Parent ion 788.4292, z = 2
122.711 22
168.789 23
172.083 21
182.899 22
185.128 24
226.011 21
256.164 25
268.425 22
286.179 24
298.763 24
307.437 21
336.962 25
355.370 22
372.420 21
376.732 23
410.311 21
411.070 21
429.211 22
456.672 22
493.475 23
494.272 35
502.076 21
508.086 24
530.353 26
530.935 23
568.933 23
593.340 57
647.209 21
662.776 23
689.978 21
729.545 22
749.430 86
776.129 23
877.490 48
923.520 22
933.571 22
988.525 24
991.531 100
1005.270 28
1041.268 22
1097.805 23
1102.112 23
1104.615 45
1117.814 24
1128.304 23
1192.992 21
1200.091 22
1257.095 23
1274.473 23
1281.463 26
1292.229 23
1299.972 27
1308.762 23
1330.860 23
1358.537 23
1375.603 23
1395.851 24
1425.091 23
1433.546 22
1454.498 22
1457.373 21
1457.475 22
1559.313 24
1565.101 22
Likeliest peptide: IAATDLNQGVVYGVR 99%
Mods: none; Molecular formula: C69H114N20O22; Mass error: +1.4 ppm; Explained intensity: 25%; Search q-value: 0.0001; Source protein: UDP-sulfoquinovose synthase (SQD1, Q763T6); Protein's organism: Chlamydomonas reinhardtii; Residues the ladder does not order: I1-A2, T4-D5, G9-V10, Y12-R15
Fragment ions: {"494.272": "y4", "593.340": "y5 +V", "749.430": "y7 +GV", "877.490": "y8 +Q", "991.531": "y9 +N", "1104.615": "y10 +L", "185.128": "b2 +IA", "256.164": "b3 +A"}

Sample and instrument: Sampled organism(s): Chlamydomonas reinhardtii. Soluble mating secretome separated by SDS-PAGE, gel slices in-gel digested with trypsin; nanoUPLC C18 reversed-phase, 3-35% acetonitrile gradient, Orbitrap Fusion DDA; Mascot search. Sample details: material: soluble secretome of mating gametes; extract: SDS-PAGE gel slice, tryptic digest. The proteins were cleaved with trypsin. Mass spectrometer used: Orbitrap Fusion.